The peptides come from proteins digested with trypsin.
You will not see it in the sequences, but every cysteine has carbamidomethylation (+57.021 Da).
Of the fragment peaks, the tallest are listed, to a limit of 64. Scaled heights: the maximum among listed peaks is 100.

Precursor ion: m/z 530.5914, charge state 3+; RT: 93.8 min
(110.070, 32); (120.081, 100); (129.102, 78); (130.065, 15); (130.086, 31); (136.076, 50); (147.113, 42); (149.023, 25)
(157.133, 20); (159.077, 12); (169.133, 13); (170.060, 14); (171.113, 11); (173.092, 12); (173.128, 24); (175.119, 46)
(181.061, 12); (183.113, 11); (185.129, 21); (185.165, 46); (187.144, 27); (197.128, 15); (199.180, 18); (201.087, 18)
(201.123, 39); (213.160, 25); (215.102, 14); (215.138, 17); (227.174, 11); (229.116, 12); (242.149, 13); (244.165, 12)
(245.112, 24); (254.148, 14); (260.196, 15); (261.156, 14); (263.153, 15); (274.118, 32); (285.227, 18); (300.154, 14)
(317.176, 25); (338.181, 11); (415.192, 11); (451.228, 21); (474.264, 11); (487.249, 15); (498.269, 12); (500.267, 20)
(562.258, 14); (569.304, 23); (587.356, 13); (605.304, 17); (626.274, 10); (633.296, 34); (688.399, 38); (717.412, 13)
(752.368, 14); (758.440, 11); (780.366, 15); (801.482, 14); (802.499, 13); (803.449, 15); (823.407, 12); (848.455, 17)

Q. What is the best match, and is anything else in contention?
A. REEFAFAIDSYNK
Chance of being right: 0.99

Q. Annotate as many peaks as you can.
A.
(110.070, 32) ?; (120.081, 100) imm. F; (129.102, 78) y1-H2O; (130.065, 15) ?; (130.086, 31) y1-NH3; (136.076, 50) imm. Y; (147.113, 42) y1; (149.023, 25) ?
(157.133, 20) ?; (159.077, 12) ?; (169.133, 13) ?; (170.060, 14) ?; (171.113, 11) ?; (173.092, 12) ?; (173.128, 24) ?; (175.119, 46) ?
(181.061, 12) ?; (183.113, 11) ?; (185.129, 21) ?; (185.165, 46) ?; (187.144, 27) ?; (197.128, 15) ?; (199.180, 18) ?; (201.087, 18) ?
(201.123, 39) ?; (213.160, 25) ?; (215.102, 14) ?; (215.138, 17) ?; (227.174, 11) ?; (229.116, 12) ?; (242.149, 13) ?; (244.165, 12) ?
(245.112, 24) ?; (254.148, 14) ?; (260.196, 15) ?; (261.156, 14) y2; (263.153, 15) ?; (274.118, 32) ?; (285.227, 18) ?; (300.154, 14) internal-AID
(317.176, 25) ?; (338.181, 11) ?; (415.192, 11) b3; (451.228, 21) ?; (474.264, 11) ?; (487.249, 15) ?; (498.269, 12) ?; (500.267, 20) ?
(562.258, 14) b4; (569.304, 23) ?; (587.356, 13) ?; (605.304, 17) a5; (626.274, 10) y5; (633.296, 34) b5; (688.399, 38) ?; (717.412, 13) ?
(752.368, 14) a6; (758.440, 11) ?; (780.366, 15) b6; (801.482, 14) ?; (802.499, 13) ?; (803.449, 15) ?; (823.407, 12) ?; (848.455, 17) ?

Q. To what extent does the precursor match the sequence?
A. m/z calculated: 530.5913. Resulting error: +0.1 ppm.

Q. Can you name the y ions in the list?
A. y1, y2 and y5.

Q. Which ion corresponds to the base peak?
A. The m/z 120.081 peak is imm. F, meaning the immonium ion of phenylalanine.